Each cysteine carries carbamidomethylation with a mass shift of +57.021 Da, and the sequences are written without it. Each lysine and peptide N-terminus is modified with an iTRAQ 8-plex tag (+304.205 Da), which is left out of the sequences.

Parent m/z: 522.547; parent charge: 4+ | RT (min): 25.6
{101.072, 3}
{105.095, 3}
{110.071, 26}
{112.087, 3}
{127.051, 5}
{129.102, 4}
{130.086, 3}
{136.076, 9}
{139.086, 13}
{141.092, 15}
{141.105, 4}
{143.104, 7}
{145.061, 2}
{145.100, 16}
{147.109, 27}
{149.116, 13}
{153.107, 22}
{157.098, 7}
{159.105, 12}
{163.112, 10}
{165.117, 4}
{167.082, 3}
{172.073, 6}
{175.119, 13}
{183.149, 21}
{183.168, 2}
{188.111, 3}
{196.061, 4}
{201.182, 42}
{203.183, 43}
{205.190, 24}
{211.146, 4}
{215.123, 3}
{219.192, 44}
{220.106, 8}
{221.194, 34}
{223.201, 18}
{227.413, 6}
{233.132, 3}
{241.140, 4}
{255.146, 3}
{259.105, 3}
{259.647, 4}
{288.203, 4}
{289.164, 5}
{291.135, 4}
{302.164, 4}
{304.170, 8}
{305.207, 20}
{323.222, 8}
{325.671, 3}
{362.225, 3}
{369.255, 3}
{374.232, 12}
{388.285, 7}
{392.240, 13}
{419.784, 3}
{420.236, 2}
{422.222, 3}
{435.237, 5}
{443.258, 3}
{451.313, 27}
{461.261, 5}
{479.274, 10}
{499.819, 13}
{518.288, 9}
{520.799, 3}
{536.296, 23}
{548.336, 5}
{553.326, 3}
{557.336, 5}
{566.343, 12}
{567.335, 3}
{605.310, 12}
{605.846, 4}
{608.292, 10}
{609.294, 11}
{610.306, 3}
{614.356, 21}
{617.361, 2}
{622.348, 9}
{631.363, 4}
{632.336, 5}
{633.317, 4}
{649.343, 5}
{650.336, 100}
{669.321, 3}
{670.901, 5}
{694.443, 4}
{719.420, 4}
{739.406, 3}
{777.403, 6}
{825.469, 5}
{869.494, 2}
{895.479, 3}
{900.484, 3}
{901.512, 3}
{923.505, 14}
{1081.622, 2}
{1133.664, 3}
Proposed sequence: SSGNPLNDKDK
Match confidence: confident
Mods: only the fixed ones | Calculated mass: 2086.1787 Da | Intensity explained: 27% | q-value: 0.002 | Source protein: Basigin (BSG, A0A452FBH0) | Protein positions: 251-261 | Order taken from the database: none
Peaks accounted for:
* 392.240 = b1
* 451.313 = y1
* 461.261 = b2-18
* 479.274 = b2
* 499.819 = y3^2
* 518.288 = p-17^4
* 536.296 = b3
* 548.336 = y2-18
* 557.336 = y4^2
* 566.343 = y2
* 605.846 = y5-17^2
* 614.356 = y5^2
* 632.336 = b4-18
* 633.317 = b4-17
* 650.336 = b4
* 670.901 = y6^2
* 719.420 = y7^2
* 777.403 = internal NDKD

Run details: The sample under study is from Capra hircus. Conditions of this sample: strain: Anhui white goat; material: ovary; itraq mix: prepubertal and pubertal ovaries. Enzyme used for proteolysis: trypsin. Note that the instrument was Q Exactive HF.